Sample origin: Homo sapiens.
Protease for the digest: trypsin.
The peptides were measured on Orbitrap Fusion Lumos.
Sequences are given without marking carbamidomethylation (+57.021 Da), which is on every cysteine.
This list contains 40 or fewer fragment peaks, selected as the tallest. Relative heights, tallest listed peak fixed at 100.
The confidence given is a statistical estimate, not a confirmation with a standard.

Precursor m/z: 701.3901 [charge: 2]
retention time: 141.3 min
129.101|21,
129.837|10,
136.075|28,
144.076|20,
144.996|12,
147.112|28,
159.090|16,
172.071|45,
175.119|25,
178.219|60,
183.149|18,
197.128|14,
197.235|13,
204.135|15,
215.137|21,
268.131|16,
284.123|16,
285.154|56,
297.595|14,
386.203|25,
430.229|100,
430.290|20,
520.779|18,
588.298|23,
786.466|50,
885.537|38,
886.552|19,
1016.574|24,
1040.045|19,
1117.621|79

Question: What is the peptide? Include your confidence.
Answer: NGLTMVVQELLGK
Est. probability: 99%

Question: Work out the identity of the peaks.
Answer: 129.101 (y_1-H2O); 144.076 (a_2); 147.112 (y_1); 172.071 (b_2); 197.128 (LT-H2O internal); 204.135 (y_2); 215.137 (LT internal); 285.154 (b_3); 386.203 (b_4); 786.466 (y_7); 885.537 (y_8); 1016.574 (y_9); 1117.621 (y_10)

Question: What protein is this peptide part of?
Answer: Serine/threonine-protein phosphatase 6 regulatory ankyrin repeat subunit A (ANKRD28, O15084), residues 936 to 948.

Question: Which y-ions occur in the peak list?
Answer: y1, y2, y7, y8, y9 and y10.

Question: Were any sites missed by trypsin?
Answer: There are none.